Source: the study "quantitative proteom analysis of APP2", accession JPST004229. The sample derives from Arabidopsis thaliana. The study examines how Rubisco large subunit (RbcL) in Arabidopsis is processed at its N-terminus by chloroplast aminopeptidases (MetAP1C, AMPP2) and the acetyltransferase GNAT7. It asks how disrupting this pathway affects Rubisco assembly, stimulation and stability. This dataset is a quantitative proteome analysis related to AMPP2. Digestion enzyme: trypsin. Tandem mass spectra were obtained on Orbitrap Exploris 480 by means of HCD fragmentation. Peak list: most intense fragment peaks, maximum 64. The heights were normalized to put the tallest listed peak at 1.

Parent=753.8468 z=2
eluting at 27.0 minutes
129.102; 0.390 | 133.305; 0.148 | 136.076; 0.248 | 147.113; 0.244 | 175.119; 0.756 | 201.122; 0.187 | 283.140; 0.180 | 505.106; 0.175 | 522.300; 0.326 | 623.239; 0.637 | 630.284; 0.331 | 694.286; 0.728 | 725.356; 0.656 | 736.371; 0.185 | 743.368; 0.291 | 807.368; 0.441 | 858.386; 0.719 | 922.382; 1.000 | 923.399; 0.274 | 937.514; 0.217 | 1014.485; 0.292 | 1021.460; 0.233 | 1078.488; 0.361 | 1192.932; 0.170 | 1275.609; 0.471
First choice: LSNNGVDLAGDM(ox)ER
Estimated probability: 0.99
Competing matches: nothing close
Modified residues: oxidation on M12 | Chemical formula: C59H99N19O25S | Calculated mass: 1505.6780 Da | Precursor mass error: +0.7 ppm | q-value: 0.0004 | Observed mass: 1505.679 Da | Residues the ladder does not order: L1-S2, G10-E13
Matched peaks: 175.119 y1, 201.122 b2, 623.239 y5, 630.284 y6-CH4SO, 694.286 y6, 743.368 y7-CH4SO, 807.368 y7, 922.382 y8, 1014.485 y10-CH4SO, 1021.460 y9, 1078.488 y10